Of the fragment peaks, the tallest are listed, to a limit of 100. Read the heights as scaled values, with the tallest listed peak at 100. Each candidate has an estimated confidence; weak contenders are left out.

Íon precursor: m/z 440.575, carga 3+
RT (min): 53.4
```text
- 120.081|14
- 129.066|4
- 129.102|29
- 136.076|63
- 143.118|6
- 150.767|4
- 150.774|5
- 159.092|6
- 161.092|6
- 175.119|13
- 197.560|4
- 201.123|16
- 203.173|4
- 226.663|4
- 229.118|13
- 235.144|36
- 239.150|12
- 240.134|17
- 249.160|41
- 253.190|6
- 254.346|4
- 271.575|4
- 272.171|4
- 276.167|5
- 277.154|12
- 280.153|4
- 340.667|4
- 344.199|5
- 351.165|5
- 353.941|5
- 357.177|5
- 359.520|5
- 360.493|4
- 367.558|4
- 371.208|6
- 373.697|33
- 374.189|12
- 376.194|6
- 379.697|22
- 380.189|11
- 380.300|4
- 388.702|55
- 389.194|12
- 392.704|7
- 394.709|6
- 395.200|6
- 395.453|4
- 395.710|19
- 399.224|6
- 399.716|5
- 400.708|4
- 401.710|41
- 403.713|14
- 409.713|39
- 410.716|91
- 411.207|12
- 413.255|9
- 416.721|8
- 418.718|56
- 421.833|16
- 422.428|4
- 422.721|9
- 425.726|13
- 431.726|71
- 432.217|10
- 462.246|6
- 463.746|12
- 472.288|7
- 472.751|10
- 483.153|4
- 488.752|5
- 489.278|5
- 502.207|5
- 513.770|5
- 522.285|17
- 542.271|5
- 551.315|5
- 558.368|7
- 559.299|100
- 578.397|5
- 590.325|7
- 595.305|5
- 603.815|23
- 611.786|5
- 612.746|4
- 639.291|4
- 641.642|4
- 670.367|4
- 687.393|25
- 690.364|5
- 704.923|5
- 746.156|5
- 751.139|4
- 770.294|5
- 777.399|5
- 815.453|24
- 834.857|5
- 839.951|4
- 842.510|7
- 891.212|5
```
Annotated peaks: {"y1 +R": 175.12, "y2 +T": 276.17, "y3 +W": 462.25, "y4 +P": 559.30, "y4 2+": 280.15, "y5 +K": 687.39, "y5 2+": 344.20, "y6 +Q": 815.45, "y7 2+ +E": 472.75, "y8 2+ +V": 522.29, "y9 2+ +Y": 603.82, "b2 +IY": 277.15, "y4-NH3": 542.27, "y5-NH3": 670.37, "y6-H2O 2+": 399.22, "y6-NH3 2+": 399.72, "y7-H2O 2+": 463.75, "y9-NH3 2+": 595.31, "b8-H2O 2+": 513.77, "a2": 249.16, "int VEQ": 357.18, "imm Y": 136.08, "imm W": 159.09}
Match: IYVEQKPWTR, probability 99%
PTMs: none
Elemental formula: C62H94N16O16
Theoretical neutral mass: 1318.7034 Da
Explained intensity: 30%
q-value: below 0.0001
Neutral mass: 1318.703 Da
Order not fixed by the main ion series: none

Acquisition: The sample material stems from Chlamydomonas reinhardtii. The sample: material: soluble secretome of mating gametes; extract: SDS-PAGE gel slice, tryptic digest. The proteins had been digested by trypsin. Data were collected on Orbitrap Fusion.